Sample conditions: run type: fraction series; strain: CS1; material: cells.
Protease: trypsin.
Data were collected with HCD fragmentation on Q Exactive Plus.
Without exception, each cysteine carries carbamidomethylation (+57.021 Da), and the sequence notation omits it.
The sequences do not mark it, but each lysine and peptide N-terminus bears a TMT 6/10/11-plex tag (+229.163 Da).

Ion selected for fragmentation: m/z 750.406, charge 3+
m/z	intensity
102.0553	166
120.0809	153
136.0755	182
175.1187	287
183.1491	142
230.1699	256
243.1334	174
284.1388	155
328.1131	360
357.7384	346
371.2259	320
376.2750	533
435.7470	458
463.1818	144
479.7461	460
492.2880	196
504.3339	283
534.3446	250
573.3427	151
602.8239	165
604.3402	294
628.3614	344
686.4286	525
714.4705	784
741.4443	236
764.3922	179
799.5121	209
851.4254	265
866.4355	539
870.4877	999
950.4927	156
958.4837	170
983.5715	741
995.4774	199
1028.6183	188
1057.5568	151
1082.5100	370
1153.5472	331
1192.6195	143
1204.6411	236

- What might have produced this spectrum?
  QVGNLELIASEN(deam)FTSAAVR (confidence 0.90)

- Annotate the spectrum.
  imm E (102.0553); imm F (120.0809); y1+ (175.1187); tag ion (230.1699); y6+ (604.3402); b4+ (628.3614); b5+ (741.4443); y8+ (866.4355); b6+ (870.4877); b7+ (983.5715); y9+ (995.4774); y10+ (1082.5100); y11+ (1153.5472)

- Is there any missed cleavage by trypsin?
  None were missed.

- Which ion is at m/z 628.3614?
  The peak at m/z 628.3614 is b4+: the first 4 residues (QVGN), charge 1+.

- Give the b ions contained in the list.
  b4, b5, b6 and b7.

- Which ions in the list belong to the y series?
  y1, y6, y8, y9, y10 and y11.